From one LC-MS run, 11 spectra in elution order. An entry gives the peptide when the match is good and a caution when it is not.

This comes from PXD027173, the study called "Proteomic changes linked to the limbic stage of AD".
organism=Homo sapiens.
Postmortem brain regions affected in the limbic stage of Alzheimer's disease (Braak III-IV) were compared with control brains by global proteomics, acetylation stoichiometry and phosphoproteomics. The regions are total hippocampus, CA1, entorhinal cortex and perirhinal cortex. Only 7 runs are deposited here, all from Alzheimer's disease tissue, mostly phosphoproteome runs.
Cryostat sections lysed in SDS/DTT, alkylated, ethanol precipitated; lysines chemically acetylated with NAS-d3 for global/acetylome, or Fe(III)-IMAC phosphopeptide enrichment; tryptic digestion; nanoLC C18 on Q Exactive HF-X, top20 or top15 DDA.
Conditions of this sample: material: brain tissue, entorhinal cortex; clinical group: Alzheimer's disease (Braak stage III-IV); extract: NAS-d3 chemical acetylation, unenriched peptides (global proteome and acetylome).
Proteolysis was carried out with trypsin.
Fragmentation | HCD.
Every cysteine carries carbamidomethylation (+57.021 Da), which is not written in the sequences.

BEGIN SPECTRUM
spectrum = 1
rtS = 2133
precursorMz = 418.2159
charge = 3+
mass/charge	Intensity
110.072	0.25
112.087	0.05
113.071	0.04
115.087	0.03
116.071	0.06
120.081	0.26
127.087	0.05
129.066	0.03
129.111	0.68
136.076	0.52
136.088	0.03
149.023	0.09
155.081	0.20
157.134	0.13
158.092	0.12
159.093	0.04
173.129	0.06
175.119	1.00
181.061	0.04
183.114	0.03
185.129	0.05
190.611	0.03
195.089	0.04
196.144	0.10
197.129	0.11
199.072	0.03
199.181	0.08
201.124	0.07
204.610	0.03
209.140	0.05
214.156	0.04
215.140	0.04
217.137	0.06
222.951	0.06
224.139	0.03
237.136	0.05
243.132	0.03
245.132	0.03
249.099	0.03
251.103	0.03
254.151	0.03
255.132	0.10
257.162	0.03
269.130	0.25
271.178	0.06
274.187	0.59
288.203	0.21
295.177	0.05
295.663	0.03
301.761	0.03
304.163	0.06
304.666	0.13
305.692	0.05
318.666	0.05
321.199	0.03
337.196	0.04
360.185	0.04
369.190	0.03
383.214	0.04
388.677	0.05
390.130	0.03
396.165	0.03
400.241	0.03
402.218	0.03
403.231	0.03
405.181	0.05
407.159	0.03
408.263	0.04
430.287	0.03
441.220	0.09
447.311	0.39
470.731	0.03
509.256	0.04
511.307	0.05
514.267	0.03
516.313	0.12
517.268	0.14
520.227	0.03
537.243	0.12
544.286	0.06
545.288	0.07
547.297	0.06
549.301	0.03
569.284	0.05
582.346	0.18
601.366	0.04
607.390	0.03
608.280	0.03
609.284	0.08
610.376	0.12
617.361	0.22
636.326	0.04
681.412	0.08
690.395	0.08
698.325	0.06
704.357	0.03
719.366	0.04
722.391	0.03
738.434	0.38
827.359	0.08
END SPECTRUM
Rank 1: QLALEEQHER
Reliability: 99%
Precursor mass error: +4.1 ppm
From protein: Isoform 5 of Probable E3 ubiquitin-protein ligase HECTD4 (HECTD4, Q9Y4D8-5)
Observed mass: 1251.626 Da
Fragment assignments: 110.072 is Imm-H; 112.087 is Imm-R-NH3; 158.092 is y1-NH3; 175.119 is y1; 214.156 is a2; 224.139 is b2-H2O; 295.177 is b3-H2O; 304.163 is y2; 405.181 is y6-H2O²⁺; 408.263 is b4-H2O; 441.220 is y3; 470.731 is y7²⁺; 569.284 is y4; 698.325 is y5; 827.359 is y6

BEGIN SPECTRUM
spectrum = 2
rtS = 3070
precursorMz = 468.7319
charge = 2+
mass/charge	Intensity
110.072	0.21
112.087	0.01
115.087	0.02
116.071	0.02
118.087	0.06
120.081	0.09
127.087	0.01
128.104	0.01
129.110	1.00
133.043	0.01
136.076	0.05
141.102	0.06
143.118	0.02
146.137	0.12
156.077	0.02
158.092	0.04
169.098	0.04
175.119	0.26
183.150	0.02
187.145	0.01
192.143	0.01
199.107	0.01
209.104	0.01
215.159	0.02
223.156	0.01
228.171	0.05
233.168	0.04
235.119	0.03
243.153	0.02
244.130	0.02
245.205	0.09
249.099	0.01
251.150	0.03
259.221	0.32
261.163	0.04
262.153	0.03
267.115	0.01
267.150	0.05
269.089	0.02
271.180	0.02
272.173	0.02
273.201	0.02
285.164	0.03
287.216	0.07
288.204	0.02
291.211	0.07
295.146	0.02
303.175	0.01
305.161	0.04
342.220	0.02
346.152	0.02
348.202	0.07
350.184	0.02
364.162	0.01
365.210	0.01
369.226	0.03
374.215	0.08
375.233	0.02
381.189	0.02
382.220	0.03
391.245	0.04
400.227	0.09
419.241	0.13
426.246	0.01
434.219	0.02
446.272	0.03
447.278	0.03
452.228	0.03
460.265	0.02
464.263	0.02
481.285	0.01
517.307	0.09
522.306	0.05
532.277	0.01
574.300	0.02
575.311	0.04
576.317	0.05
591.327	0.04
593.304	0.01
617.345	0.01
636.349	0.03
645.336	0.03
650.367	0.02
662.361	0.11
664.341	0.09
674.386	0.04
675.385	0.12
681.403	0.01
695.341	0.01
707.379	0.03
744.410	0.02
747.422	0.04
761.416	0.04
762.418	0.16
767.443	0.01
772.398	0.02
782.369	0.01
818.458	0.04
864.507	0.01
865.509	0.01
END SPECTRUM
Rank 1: DNGQFLSR
Reliability: 90%
Precursor mass error: +3.4 ppm
From protein: Arf-GAP with dual PH domain-containing protein 1 (ADAP1, O75689)
Observed mass: 935.449 Da
Fragment assignments: 112.087 is Imm-R-NH3; 120.081 is Imm-F; 158.092 is y1-NH3; 175.119 is y1; 262.153 is y2; 269.089 is b3-H2O; 375.233 is y3; 522.306 is y4; 650.367 is y5; 707.379 is y6

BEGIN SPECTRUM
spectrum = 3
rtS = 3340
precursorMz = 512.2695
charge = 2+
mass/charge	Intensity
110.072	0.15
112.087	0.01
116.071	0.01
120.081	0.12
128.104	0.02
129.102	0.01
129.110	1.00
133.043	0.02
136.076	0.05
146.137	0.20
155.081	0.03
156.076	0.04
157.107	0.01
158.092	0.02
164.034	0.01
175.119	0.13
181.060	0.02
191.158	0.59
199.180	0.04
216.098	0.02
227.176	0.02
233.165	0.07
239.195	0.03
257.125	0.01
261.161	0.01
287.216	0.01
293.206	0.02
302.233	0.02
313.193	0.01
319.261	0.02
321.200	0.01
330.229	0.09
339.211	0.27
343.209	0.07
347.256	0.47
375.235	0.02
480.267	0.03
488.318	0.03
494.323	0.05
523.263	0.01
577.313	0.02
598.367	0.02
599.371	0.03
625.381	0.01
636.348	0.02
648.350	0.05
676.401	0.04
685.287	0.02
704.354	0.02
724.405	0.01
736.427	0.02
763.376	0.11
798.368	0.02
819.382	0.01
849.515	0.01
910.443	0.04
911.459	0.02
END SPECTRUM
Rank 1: DFLCISLR
Reliability: 90%
Precursor mass error: +2.5 ppm
From protein: F-box only protein 38 (FBXO38, Q6PIJ6)
Observed mass: 1022.524 Da
Fragment assignments: 112.087 is Imm-R-NH3; 120.081 is Imm-F; 133.043 is Imm-C(cam); 157.107 is y1-H2O; 158.092 is y1-NH3; 175.119 is y1; 375.235 is y3; 488.318 is y4; 648.350 is y5

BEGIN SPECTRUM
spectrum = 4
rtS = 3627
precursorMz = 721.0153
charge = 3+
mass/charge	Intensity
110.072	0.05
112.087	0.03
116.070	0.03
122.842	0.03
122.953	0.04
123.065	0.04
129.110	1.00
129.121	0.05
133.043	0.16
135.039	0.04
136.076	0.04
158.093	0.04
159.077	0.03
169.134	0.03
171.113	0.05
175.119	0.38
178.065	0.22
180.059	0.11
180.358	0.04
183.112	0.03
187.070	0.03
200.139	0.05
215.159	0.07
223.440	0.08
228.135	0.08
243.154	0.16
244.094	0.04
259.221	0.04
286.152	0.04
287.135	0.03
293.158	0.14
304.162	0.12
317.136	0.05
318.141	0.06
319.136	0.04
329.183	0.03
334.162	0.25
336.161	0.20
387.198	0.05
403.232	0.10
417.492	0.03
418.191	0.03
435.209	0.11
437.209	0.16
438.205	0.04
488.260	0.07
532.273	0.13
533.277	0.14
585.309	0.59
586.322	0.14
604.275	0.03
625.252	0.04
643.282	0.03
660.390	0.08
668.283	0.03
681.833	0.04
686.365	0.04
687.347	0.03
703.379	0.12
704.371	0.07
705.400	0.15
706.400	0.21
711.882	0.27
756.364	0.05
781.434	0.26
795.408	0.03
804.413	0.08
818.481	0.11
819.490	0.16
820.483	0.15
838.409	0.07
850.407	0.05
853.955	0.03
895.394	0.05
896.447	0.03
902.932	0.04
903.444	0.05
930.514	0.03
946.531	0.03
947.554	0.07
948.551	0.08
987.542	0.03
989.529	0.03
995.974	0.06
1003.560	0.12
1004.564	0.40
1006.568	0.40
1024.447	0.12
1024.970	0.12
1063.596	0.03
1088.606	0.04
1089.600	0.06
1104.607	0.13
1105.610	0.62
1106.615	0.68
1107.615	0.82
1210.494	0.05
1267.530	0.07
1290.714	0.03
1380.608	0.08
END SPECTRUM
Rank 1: IGGEEGGRPPEADDPVPGGQAR
Reliability: 90%
Precursor mass error: +2.1 ppm
From protein: Sphingomyelin phosphodiesterase 3 (SMPD3, Q9NY59)
Observed mass: 2160.024 Da
Fragment assignments: 112.087 is Imm-R-NH3; 158.093 is y1-NH3; 171.113 is b2; 175.119 is y1; 200.139 is a3; 228.135 is b3; 293.158 is y6²⁺; 488.260 is y5; 585.309 is y6; 756.364 is b8; 781.434 is y8; 838.409 is y17²⁺; 896.447 is y9; 902.932 is y18²⁺; 995.974 is y20²⁺; 1380.608 is b14

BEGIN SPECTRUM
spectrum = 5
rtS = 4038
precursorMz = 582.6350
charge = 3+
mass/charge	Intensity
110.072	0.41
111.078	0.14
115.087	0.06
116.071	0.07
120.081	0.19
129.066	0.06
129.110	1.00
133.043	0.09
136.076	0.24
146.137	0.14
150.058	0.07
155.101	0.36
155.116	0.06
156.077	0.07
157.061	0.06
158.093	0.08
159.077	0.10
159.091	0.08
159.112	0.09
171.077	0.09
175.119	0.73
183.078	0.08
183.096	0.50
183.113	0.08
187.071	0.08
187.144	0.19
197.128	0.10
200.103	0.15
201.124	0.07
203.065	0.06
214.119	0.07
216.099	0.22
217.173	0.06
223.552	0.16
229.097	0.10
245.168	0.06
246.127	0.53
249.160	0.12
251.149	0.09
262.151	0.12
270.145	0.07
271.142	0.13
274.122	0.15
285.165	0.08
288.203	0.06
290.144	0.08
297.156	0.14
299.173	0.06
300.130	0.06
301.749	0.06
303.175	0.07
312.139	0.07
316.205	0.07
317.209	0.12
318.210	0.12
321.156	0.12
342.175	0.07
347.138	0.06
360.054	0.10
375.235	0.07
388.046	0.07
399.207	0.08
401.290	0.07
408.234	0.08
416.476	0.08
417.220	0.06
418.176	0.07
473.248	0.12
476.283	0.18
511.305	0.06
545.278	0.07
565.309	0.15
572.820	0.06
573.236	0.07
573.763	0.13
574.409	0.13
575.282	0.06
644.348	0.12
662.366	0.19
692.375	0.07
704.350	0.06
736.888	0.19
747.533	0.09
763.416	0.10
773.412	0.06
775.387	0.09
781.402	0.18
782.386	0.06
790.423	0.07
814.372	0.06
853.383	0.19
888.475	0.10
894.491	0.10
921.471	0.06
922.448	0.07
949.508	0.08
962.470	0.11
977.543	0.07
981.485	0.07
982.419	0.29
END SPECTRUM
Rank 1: CLAQELHLHVQQNR
Reliability: 99%
Precursor mass error: +2.3 ppm
From protein: Myotubularin-related protein 5 (SBF1, O95248)
Observed mass: 1744.883 Da
Fragment assignments: 110.072 is Imm-H; 133.043 is a1; 158.093 is y1-NH3; 175.119 is y1; 246.127 is a2; 274.122 is b2; 399.207 is y3-H2O; 417.220 is y3; 545.278 is y4; 572.820 is y9²⁺; 644.348 is y5; 736.888 is y12²⁺; 781.402 is y6; 894.491 is y7

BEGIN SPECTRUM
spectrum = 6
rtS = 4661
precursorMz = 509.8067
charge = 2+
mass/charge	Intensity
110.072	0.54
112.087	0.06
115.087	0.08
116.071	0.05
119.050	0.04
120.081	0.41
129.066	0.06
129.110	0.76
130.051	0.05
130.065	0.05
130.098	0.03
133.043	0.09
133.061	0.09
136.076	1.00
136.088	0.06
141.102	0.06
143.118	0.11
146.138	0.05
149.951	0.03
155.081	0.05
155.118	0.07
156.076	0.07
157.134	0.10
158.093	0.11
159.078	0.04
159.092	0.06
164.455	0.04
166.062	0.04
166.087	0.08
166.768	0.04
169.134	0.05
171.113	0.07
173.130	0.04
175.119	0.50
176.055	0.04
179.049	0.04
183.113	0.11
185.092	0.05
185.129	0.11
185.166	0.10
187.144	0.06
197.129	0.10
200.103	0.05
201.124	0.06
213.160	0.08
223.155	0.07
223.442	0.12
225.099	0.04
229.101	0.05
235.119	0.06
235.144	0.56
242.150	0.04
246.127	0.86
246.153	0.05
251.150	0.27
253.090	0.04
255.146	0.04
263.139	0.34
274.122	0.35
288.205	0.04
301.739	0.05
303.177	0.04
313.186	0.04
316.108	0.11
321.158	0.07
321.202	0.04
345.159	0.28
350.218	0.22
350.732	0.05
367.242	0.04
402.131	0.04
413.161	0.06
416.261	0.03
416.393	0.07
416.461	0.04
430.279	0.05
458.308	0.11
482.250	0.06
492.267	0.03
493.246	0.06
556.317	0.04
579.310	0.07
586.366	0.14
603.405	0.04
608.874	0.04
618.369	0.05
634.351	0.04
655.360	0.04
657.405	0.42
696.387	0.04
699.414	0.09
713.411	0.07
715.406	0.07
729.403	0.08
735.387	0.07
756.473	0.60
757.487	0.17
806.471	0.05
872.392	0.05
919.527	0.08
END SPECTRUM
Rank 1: VYVAQLVAR
Reliability: 99%
Precursor mass error: +1.7 ppm
From protein: Gap junction gamma-2 protein (GJC2, Q5T442)
Observed mass: 1017.599 Da
Fragment assignments: 112.087 is Imm-R-NH3; 136.076 is Imm-Y; 158.093 is y1-NH3; 175.119 is y1; 235.144 is a2; 246.153 is y2; 263.139 is b2; 313.186 is int(AQL); 458.308 is y4; 586.366 is y5; 657.405 is y6; 756.473 is y7; 919.527 is y8

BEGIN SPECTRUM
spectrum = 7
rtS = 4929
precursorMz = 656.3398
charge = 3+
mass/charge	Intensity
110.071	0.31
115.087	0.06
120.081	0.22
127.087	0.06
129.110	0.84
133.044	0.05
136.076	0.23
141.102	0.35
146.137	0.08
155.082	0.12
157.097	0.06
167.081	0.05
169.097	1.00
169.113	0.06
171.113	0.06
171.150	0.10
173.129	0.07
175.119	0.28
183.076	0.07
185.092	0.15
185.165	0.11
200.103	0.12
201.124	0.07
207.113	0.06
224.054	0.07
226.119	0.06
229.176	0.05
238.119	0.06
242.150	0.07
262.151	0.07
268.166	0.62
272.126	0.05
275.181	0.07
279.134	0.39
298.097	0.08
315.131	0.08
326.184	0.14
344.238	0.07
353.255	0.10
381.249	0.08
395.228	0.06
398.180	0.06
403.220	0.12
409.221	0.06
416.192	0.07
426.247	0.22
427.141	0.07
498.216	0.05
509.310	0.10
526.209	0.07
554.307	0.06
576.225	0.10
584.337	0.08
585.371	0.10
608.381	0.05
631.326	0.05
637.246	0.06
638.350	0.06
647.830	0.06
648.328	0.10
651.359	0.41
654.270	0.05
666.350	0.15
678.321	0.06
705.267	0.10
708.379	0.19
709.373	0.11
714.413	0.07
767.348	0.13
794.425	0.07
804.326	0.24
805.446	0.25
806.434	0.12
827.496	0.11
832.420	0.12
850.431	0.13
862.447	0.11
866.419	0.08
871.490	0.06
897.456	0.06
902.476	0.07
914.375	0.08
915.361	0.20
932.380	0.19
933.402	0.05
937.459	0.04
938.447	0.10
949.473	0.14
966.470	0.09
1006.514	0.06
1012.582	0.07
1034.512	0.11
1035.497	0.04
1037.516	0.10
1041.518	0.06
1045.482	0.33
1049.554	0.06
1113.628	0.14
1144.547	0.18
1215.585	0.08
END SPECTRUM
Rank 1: SPSPSPLPSPASGPGPGAPGPR
Reliability: 99%
Precursor mass error: +3.4 ppm
From protein: SH3 and multiple ankyrin repeat domains protein 3 (SHANK3, Q9BYB0)
Observed mass: 1965.998 Da
Fragment assignments: 157.097 is a2; 167.081 is b2-H2O; 175.119 is y1; 185.092 is b2; 226.119 is int(PGA); 272.126 is b3; 326.184 is y7²⁺; 395.228 is int(PSPL); 403.220 is y9²⁺; 409.221 is y4-NH3; 426.247 is y4; 554.307 is y6; 638.350 is a7; 648.328 is b7-H2O; 651.359 is y7; 666.350 is b7; 708.379 is y8; 805.446 is y9; 832.420 is b9-H2O; 850.431 is b9; 862.447 is y10; 949.473 is y11

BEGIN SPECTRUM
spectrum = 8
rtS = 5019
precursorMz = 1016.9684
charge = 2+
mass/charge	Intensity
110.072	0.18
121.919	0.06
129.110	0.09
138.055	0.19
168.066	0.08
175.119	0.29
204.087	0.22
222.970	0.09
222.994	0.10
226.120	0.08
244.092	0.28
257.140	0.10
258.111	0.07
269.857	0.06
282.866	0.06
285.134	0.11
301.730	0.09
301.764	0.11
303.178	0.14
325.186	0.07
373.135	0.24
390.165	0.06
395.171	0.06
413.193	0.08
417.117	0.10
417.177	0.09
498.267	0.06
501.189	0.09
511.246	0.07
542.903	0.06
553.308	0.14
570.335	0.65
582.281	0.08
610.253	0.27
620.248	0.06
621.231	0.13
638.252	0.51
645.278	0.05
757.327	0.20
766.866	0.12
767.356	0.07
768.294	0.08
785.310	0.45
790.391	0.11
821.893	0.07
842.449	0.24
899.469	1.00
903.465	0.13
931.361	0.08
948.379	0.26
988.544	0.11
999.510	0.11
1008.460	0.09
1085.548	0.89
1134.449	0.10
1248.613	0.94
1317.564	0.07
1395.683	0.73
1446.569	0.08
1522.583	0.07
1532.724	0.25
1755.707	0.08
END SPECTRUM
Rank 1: NEEQHFYWGGSQPGIQR
Reliability: 99%
Precursor mass error: +1.7 ppm
From protein: Contactin-associated protein 1 (CNTNAP1, P78357)
Observed mass: 2031.922 Da
Fragment assignments: 110.072 is Imm-H; 175.119 is y1; 226.120 is int(QP); 244.092 is b2; 257.140 is int(HF-CO); 258.111 is int(EQ); 285.134 is int(HF); 303.178 is y2; 373.135 is b3; 413.193 is int(QHF); 501.189 is b4; 553.308 is y5-NH3; 570.335 is y5; 610.253 is a5; 620.248 is b5-H2O; 621.231 is b5-NH3; 638.252 is b5; 757.327 is a6; 766.866 is y13²⁺; 768.294 is b6-NH3; 785.310 is b6; 821.893 is y14-H2O²⁺; 842.449 is y8; 899.469 is y9; 931.361 is b7-NH3; 948.379 is b7; 1008.460 is p-NH3²⁺; 1085.548 is y10; 1134.449 is b8; 1248.613 is y11; 1395.683 is y12; 1446.569 is b12-NH3; 1532.724 is y13

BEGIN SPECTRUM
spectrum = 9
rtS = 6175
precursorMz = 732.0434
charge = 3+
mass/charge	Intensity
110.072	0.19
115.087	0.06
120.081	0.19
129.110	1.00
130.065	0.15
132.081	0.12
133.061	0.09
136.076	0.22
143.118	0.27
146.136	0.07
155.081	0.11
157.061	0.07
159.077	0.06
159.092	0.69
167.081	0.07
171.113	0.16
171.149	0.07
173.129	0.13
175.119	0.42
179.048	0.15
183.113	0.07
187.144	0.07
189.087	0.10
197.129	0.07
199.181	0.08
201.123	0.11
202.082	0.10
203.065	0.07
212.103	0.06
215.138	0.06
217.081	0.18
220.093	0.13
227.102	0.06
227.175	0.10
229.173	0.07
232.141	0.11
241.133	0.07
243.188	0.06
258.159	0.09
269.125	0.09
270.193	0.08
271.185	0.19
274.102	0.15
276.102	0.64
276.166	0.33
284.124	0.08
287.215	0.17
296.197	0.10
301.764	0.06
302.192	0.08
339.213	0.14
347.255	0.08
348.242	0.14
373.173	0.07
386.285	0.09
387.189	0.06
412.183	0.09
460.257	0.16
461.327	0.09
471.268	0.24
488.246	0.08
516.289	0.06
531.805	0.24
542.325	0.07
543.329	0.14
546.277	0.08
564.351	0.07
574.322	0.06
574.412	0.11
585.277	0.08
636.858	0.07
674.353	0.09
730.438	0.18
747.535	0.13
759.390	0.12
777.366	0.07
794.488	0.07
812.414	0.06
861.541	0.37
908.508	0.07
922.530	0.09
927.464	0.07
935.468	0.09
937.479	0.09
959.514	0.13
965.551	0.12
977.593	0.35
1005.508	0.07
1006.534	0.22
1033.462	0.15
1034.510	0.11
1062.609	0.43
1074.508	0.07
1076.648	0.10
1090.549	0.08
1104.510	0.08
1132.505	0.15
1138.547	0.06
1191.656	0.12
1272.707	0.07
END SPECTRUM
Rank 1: RLS(ph)PPGGSGSGVPGGGPLLPAAGR
Reliability: 80%
Alternative assignments: RLSPPGGS(ph)GSGVPGGGPLLPAAGR [5%]
From protein: Neuroligin-2 (NLGN2, Q8NFZ4)
Observed mass: 2193.108 Da
Fragment assignments, taking the likeliest candidate: 175.119 is y1; 232.141 is y2; 270.193 is b2; 339.213 is b3-H3PO4; 373.173 is b7²⁺; 471.268 is y5; 531.805 is y12²⁺; 794.488 is y8; 935.468 is b11-H3PO4; 937.479 is b21-H2O²⁺; 965.551 is y11; 1062.609 is y12; 1132.505 is b12

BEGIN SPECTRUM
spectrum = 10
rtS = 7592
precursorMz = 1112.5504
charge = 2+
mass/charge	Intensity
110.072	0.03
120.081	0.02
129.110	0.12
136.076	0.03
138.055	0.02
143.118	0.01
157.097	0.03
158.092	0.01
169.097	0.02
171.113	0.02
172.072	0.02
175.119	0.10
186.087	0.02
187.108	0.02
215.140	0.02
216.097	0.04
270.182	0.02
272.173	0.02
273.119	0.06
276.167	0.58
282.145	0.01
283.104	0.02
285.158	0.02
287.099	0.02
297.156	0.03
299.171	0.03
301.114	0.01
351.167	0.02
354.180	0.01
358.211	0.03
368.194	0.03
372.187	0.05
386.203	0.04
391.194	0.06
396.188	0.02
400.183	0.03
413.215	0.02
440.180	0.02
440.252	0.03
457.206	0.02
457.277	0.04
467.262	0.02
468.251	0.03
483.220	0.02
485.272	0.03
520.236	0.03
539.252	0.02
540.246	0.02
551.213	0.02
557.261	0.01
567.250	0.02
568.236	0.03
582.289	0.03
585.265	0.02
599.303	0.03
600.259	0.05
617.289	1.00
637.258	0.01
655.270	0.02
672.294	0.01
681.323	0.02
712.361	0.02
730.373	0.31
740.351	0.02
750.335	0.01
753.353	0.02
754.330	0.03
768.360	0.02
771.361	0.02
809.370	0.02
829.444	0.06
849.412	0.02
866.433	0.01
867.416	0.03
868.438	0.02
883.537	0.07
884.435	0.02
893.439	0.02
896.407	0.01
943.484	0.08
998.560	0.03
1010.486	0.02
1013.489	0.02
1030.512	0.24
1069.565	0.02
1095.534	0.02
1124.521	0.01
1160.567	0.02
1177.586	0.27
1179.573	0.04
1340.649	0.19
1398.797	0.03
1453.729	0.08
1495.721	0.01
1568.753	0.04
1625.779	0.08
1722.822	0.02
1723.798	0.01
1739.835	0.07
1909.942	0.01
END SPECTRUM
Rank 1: VSQGLNGDLYFSNVLPEDTR
Reliability: 99%
Precursor mass error: +2.5 ppm
From protein: Neuronal cell adhesion molecule (NRCAM, Q92823)
Observed mass: 2223.086 Da
Fragment assignments: 120.081 is Imm-F; 136.076 is Imm-Y; 143.118 is int(GL-CO); 158.092 is y1-NH3; 169.097 is b2-H2O; 171.113 is int(GL); 172.072 is int(NG); 175.119 is y1; 186.087 is int(QG); 187.108 is b2; 216.097 is int(SQ); 273.119 is int(SQG); 276.167 is y2; 285.158 is int(GLN); 287.099 is int(NGD); 297.156 is b3-H2O; 299.171 is int(QGL); 354.180 is b4-H2O; 372.187 is b4; 386.203 is int(SQGL); 391.194 is y3; 400.183 is int(LNGD); 413.215 is int(QGLN); 457.277 is a5; 467.262 is b5-H2O; 485.272 is b5; 520.236 is y4; 539.252 is int(DLYF); 582.289 is b6-NH3; 600.259 is y5-NH3; 617.289 is y5; 712.361 is y6-H2O; 730.373 is y6; 753.353 is b8-H2O; 754.330 is b8-NH3; 771.361 is b8; 829.444 is y7; 866.433 is b9-H2O; 867.416 is b9-NH3; 943.484 is y8; 1010.486 is y18-H2O²⁺; 1013.489 is y9-NH3; 1030.512 is y9; 1160.567 is y10-NH3; 1177.586 is y10; 1340.649 is y11; 1453.729 is y12; 1568.753 is y13; 1625.779 is y14; 1739.835 is y15; 1909.942 is y17

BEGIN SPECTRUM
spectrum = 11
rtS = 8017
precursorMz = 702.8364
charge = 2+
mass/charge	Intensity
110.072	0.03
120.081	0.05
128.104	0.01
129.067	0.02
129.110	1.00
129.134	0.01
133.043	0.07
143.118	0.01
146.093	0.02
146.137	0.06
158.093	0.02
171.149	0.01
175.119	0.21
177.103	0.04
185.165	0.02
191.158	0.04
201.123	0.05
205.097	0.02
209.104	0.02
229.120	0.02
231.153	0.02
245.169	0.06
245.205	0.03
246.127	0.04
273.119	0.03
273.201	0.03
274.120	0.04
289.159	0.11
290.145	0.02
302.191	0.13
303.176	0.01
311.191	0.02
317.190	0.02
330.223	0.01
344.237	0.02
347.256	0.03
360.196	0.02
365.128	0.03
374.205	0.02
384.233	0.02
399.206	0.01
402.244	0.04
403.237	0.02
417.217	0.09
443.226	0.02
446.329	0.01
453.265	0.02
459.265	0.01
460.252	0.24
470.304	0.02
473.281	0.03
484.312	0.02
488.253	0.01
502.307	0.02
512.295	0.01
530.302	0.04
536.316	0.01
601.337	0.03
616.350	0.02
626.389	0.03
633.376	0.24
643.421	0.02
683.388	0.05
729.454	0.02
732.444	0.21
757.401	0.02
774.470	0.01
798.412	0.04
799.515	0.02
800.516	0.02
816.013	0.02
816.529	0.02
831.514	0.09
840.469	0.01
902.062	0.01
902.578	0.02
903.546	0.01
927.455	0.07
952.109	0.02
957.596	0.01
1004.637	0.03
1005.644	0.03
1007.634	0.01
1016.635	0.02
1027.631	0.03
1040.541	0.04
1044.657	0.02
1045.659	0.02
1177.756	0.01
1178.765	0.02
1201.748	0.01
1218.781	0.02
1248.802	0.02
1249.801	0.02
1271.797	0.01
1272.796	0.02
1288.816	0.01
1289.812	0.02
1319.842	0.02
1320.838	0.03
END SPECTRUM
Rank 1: GFCLEDFTFLR
Reliability: 90%
Precursor mass error: +2.8 ppm
Observed mass: 1403.658 Da
Fragment assignments: 120.081 is Imm-F; 133.043 is Imm-C(cam); 158.093 is y1-NH3; 175.119 is y1; 177.103 is a2; 205.097 is b2; 365.128 is b3; 536.316 is y4; 683.388 is y5; 798.412 is y6; 927.455 is y7; 1040.541 is y8